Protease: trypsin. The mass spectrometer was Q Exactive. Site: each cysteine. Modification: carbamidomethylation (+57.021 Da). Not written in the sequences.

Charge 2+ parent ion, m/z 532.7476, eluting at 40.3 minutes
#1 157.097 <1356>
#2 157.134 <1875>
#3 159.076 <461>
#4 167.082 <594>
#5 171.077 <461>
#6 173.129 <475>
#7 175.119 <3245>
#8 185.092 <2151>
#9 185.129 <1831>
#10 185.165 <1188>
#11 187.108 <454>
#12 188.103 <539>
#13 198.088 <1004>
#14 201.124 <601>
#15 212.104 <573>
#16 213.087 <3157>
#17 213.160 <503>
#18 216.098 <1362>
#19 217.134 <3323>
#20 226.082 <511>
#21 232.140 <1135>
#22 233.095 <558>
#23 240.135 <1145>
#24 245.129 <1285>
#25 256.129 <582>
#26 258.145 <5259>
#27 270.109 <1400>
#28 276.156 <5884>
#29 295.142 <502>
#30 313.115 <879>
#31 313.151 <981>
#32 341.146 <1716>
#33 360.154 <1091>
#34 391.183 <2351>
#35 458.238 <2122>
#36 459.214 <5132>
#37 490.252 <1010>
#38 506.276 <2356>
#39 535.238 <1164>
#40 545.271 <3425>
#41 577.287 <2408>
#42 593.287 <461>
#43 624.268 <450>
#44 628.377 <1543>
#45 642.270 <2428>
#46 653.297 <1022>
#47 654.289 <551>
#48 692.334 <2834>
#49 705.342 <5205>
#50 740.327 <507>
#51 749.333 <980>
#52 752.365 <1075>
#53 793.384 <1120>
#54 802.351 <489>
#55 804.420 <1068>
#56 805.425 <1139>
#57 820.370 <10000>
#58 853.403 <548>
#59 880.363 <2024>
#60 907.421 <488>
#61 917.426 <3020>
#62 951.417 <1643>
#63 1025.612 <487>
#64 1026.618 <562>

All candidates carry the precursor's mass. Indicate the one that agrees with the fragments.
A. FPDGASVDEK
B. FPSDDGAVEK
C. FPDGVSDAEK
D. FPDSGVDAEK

Answer: A
A count of matched b and y ions gives 10 for A, 5 for B, 7 for C and 7 for D.

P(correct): 99%
Ions assigned: 159.076 (internal AS), 185.092 (internal PD-CO), 187.108 (internal SV), 198.088 (internal GAS-H2O), 213.087 (internal PD), 216.098 (internal GAS), 217.134 (a2), 245.129 (b2), 258.145 (y2-H2O), 270.109 (internal PDG), 276.156 (y2), 341.146 (internal PDGA), 360.154 (b3), 391.183 (y3), 459.214 (y9++), 490.252 (y4), 577.287 (y5), 705.342 (y7), 820.370 (y8), 917.426 (y9)